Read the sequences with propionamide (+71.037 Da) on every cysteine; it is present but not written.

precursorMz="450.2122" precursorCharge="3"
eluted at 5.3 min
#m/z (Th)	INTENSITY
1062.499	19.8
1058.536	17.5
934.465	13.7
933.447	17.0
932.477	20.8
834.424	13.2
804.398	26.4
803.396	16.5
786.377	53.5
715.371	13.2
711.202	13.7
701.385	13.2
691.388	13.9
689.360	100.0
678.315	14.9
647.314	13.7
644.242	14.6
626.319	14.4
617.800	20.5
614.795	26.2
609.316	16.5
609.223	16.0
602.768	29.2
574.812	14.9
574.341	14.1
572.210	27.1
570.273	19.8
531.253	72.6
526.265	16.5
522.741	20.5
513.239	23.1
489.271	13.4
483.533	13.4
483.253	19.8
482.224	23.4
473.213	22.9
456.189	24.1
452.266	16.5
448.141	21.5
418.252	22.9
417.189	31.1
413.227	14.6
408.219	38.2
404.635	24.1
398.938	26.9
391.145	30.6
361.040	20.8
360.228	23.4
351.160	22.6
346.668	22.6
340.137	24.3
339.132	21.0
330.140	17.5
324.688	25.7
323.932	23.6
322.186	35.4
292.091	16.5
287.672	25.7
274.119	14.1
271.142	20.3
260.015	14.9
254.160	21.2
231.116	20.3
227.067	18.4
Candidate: CLEENN[+0.9840]GVDKR
P(correct): 0.35
Close rivals: CIEENN[+0.9840]GVDKR (confidence 0.15); another sequence or form (confidence 0.50)
These differ only by I and L, which have the same mass.
Neutral mass: 1347.615 Da
Peak identities under the best match:
287.672: y5²⁺
417.189: b3
418.252: y3
522.741: y9-NH3²⁺
531.253: y9²⁺
574.341: y5
689.360: y6
786.377: y7-NH3
803.396: y7

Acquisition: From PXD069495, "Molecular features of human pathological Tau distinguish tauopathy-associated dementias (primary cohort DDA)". The material is from Homo sapiens. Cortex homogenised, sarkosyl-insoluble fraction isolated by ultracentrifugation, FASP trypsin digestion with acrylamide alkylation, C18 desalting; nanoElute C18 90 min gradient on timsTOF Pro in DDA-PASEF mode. The sample: material: cerebral cortex; clinical group: Alzheimer disease; extract: sarkosyl-insoluble fraction. Cleavage enzyme: trypsin. Source instrument: timsTOF Pro.